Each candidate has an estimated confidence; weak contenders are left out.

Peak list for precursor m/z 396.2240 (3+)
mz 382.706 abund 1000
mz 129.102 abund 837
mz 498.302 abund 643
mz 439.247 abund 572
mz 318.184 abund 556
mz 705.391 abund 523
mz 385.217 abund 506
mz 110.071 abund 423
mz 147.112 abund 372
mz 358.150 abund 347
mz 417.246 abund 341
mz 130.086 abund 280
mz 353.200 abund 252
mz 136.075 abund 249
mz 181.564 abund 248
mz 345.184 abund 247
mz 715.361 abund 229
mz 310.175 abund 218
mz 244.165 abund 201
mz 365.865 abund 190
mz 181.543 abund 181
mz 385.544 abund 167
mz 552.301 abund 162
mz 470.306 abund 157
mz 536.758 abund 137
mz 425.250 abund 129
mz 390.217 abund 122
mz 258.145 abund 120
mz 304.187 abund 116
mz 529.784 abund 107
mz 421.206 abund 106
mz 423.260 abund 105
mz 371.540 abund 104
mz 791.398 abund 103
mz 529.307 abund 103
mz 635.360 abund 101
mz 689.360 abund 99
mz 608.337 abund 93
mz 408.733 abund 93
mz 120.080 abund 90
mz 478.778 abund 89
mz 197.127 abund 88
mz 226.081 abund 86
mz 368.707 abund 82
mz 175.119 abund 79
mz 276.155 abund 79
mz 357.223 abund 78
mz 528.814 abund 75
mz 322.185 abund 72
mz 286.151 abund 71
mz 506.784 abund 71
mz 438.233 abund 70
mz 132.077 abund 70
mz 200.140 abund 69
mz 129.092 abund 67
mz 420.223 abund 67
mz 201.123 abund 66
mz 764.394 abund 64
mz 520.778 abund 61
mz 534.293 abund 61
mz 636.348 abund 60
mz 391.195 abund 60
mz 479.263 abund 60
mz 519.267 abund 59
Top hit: REVLHELYK [99%]
Calculated mass: 1185.6506 Da
Precursor error: -0.4 ppm
Share of listed intensity explained: 57%
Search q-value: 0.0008
Taxon: Mus musculus
Specificity: one end was not made by the enzyme
Explained peaks:
  110.071 imm. H
  129.102 y1-H2O
  130.086 y1-NH3
  136.075 imm. Y
  147.112 y1
  286.151 b2
  310.175 y2
  318.184 b5(2+)
  345.184 y5(2+)
  357.223 a3
  382.706 b6(2+)
  385.217 b3
  390.217 parent-H2O(3+)
  423.260 y3
  439.247 b7(2+)
  470.306 a4
  479.263 int EVLH
  498.302 b4
  520.778 b8(2+)
  534.293 y4-H2O
  552.301 y4
  635.360 b5
  689.360 y5

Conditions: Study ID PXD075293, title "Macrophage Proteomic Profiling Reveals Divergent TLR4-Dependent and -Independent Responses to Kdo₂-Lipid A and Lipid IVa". The sample is from Mus musculus. Conditions of this sample: strain: immortalized bone-marrow-derived macrophages (iBMDM); material: cells; genotype: wild type; treatment: Pam3CSK4 priming then transfected Kdo2-lipid A (double stimulation); time: 6 h priming then 24 h transfection. The digesting enzyme was trypsin. Peptides were fragmented with HCD and the spectra were recorded on LTQ Orbitrap Elite.